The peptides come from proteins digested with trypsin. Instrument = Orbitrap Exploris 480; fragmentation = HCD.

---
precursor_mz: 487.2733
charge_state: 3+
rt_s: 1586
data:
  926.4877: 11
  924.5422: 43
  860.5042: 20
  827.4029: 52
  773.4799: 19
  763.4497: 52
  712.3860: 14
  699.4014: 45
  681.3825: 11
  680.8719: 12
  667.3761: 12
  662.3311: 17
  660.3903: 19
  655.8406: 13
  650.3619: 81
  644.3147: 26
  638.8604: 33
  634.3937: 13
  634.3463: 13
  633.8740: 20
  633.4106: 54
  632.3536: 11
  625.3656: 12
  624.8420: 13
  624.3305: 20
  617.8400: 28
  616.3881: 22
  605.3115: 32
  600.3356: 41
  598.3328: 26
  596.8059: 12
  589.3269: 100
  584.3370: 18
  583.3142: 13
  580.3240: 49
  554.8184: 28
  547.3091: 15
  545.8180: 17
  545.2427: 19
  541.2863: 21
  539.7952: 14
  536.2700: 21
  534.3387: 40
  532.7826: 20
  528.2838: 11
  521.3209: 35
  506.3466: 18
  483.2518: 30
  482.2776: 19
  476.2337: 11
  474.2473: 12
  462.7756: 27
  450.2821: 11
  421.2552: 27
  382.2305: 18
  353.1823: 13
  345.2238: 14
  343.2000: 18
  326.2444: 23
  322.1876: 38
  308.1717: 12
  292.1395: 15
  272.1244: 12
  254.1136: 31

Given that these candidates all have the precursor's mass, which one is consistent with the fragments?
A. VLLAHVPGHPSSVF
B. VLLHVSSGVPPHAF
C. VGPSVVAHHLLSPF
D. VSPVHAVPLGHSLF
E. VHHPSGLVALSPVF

Candidate A: VLLAHVPGHPSSVF.

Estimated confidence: almost certain
Fragment matches:
- b12-H2O++, 589.3269
- b6, 633.4106
- y8, 827.4029
- b9, 924.5422
- b5, 534.3387
- internal LAH, 322.1876
- b13-H2O++, 638.8604
- internal PSS-H2O, 254.1136
- b11++, 554.8184
- internal LAHV, 421.2552
- b9++, 462.7756
- b12++, 598.3328
- b3, 326.2444
- y5, 536.2700
- y12++, 624.3305
- a5, 506.3466
- b11-H2O++, 545.8180
- internal PGH, 292.1395
- internal PSS, 272.1244
- y13++, 680.8719
- internal AHV, 308.1717